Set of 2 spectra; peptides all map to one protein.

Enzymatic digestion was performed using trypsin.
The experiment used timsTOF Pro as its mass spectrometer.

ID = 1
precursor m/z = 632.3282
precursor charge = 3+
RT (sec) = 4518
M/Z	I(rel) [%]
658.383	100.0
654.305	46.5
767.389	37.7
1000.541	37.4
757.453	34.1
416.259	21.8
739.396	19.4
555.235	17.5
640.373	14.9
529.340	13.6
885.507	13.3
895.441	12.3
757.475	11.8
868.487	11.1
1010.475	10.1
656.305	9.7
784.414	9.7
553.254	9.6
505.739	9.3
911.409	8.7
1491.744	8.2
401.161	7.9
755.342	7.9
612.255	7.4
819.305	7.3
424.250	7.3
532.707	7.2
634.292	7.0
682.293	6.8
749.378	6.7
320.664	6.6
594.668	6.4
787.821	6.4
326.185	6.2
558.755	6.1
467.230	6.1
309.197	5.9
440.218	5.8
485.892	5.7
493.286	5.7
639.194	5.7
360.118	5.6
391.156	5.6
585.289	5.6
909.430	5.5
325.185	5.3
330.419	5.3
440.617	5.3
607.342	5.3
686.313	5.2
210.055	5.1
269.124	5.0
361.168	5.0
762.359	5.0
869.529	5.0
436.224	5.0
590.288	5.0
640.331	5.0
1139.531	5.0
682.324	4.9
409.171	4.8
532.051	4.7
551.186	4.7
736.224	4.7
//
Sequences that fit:
* VPGVADDIQDQVELLQR | 99%
Annotation: y(3) (416.259) | y(4) (529.340) | y(5) (658.383) | y(6) (757.453) | y(7) (885.507) | y(8) (1000.541) | b(5) (424.250) | b(7) (654.305) | b(8) (767.389) | b(9) (895.441) | b(10) (1010.475) | y(5)-H2O (640.373) | y(7)-NH3 (868.487) | b(8)-H2O (749.378) | a(8) (739.396) | PGVA internal (325.185) | VADD internal (401.161) | PGVADD internal (555.235)

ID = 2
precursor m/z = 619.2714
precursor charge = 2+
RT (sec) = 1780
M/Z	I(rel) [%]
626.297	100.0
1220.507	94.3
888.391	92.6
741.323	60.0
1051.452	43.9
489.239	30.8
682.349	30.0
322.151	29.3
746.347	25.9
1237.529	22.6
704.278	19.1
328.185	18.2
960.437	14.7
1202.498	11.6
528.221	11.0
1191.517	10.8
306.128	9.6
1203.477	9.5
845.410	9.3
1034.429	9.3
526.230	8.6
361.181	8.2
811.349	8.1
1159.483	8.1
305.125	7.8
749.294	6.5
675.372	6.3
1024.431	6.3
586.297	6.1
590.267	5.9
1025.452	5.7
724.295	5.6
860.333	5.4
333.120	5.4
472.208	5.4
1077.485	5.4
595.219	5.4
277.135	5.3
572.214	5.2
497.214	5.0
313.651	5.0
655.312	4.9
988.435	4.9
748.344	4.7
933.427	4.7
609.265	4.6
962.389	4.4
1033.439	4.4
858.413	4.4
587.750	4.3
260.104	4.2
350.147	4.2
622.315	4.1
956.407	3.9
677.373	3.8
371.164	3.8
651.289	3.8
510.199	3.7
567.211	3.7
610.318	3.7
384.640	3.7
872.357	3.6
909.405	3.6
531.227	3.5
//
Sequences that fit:
* WYFDHQEGR | 99%
Annotation: y(3) (361.181) | y(4) (489.239) | y(5) (626.297) | y(5)²⁺ (313.651) | y(6) (741.323) | y(6)²⁺ (371.164) | y(7) (888.391) | y(8) (1051.452) | y(8)²⁺ (526.230) | b(2) (350.147) | b(3) (497.214) | b(5) (749.294) | y(4)-NH3 (472.208) | y(5)-NH3 (609.265) | y(6)-NH3 (724.295) | y(8)-H2O (1033.439) | y(8)-NH3 (1034.429) | b(6)-NH3 (860.333) | a(2) (322.151) | parent (1237.529) | FDHQ internal (528.221)
Probable co-eluting peptide: VIDYPPETM[Oxidation]R, 2+, precursor 618.80. Ions: b(3) (328.185) | y(6) (746.347) | y(7) (909.405) | y(8) (1024.431)

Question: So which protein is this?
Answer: Amyloid-beta A4 protein (appa, A0A8C9YXR9, Sander lucioperca).

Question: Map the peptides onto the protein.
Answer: WYFDHQEGR (350-358), VPGVADDIQDQVELLQR (575-591).

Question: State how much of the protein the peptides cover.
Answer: The sequence coverage is 26 of 788 residues, equal to 3%.